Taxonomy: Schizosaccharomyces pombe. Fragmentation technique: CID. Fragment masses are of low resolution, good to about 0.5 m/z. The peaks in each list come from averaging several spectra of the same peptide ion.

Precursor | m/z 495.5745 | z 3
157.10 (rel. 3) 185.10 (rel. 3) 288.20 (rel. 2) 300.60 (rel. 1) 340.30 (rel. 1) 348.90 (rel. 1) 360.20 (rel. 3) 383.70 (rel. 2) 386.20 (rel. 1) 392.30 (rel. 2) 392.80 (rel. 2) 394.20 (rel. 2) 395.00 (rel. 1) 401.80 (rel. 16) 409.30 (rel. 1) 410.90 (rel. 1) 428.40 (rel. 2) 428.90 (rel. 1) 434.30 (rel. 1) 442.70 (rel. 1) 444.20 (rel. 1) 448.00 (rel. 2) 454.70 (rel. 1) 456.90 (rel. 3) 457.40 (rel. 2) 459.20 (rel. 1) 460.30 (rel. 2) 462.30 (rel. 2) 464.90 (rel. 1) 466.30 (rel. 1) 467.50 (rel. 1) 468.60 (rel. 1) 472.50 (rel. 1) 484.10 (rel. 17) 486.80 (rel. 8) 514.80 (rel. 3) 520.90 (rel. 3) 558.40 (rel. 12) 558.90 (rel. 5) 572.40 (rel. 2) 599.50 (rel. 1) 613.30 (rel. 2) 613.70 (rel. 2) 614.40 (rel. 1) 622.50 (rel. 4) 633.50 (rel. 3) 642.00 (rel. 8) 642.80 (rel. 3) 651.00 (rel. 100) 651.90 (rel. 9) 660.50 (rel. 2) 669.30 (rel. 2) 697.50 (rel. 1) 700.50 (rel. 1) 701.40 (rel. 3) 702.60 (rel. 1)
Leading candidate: AIGQSDENAHSSIR
Estimated confidence: 0.99
Molecular formula: C59H97N21O24 | Share of listed intensity explained: 54% | Bonds covered: 7 of 13 | Stretches of unproven order: A1-I2, D6-E7, N8-H10, I13-R14
Annotated peaks:
185.10 b2
288.20 y2
392.80 y7²⁺
462.30 y4
514.80 y9²⁺
558.40 y10²⁺
622.50 y11²⁺
642.00 y12-H2O²⁺
651.00 y12²⁺
701.40 b7
702.60 b7+i